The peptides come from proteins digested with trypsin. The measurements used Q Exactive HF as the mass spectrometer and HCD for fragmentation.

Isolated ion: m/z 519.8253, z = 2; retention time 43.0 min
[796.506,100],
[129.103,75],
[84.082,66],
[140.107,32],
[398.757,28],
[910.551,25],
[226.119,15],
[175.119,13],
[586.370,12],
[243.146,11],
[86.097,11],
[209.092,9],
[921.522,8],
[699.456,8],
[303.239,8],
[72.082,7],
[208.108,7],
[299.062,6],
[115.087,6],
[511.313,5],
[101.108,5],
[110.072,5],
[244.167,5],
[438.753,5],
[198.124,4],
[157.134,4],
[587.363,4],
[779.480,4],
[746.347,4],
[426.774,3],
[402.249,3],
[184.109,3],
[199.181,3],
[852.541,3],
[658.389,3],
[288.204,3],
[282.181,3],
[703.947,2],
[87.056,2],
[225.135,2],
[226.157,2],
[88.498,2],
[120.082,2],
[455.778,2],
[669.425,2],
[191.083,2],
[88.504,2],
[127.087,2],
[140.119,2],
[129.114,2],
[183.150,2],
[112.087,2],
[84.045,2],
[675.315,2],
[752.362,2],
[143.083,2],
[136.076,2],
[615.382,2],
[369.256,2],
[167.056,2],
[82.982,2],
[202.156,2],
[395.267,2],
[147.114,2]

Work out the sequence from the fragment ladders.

The precursor sits at m/z 519.8253 with charge 2+, so the neutral mass is 1037.636 Da.

y ions, from the C-terminus, starting at water plus a proton (19.018):
y1 175.119: +156.101 = R
y2 288.204: +113.085 = L/I
y3 402.249: +114.045 = N
y 586.370: +184.121 = a gap that may be A + L/I (this step gives no order)
y 699.456: +113.086 = L/I
y 796.506: +97.050 = P
y 910.551: +114.045 = N
Spacing between the final y ion and MH+: 128.09 = K

These singly charged ions give only part of the sequence: KNPL<184.121>NLR. Leu and Ile weigh the same, so both are written L.

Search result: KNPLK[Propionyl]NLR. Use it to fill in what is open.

184.121: K[Propionyl], 184.121 by calculation
The peptide's calculated mass is 1037.635 Da.

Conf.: 0.90
Ions assigned: [(796.51, "y(6)"), (84.08, "Imm-K-NH3"), (398.76, "y(6)²⁺"), (910.55, "y(7)"), (226.12, "b(2)-NH3"), (175.12, "y(1)"), (586.37, "y(4)"), (243.15, "b(2)"), (86.10, "Imm-L/I"), (699.46, "y(5)"), (511.31, "precursor-NH3²⁺"), (101.11, "a(1)"), (779.48, "y(6)-NH3"), (402.25, "y(3)"), (288.20, "y(2)"), (87.06, "Imm-N"), (225.14, "b(2)-H2O"), (455.78, "y(7)²⁺"), (129.11, "Imm-R"), (112.09, "Imm-R-NH3"), (395.27, "int. PLK[Propionyl]")]